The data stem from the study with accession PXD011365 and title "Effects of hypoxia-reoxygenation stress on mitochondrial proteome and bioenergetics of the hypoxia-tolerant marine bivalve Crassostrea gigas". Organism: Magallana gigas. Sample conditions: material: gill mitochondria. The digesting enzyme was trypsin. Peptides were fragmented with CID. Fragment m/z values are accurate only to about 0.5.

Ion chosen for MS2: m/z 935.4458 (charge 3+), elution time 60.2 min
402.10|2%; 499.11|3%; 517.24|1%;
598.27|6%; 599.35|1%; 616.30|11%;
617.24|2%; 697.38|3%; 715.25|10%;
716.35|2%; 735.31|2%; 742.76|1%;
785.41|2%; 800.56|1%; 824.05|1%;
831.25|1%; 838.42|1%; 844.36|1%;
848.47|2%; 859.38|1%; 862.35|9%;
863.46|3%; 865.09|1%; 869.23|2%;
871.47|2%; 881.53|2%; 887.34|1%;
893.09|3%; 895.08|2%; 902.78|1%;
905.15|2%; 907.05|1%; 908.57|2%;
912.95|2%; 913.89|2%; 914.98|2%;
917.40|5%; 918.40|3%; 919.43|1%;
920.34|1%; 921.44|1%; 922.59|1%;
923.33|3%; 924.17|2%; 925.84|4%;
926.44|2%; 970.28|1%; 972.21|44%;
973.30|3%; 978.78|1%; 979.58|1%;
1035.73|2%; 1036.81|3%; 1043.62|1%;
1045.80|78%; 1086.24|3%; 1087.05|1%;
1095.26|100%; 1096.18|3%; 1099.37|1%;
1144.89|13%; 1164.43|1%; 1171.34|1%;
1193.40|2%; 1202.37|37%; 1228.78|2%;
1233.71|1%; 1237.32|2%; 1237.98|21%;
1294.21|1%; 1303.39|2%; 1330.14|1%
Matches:
- GAAMADVVFPGAAYTEKEGTYVNTEGR | 0.99
Mods: none
Calculated mass: 2803.3123 Da
Precursor error: +1.2 ppm
Bond coverage: 8 of 26
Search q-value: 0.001
Observed mass: 2803.316 Da
Marked peaks: 923.33 [y17 2+]; 972.21 [y18 2+]; 1045.80 [y19 2+]; 1095.26 [y20 2+]; 1144.89 [y21 2+]; 1202.37 [y22 2+]; 1237.98 [y23 2+]; 869.23 [y24 3+]; 616.30 [b7]; 715.25 [b8]; 862.35 [b9]; 1228.78 [y23-H2O 2+]; 598.27 [b7-H2O]; 599.35 [b7-H2O isotope]; 617.24 [b7 isotope]; 716.35 [b8 isotope]; 863.46 [b9 isotope]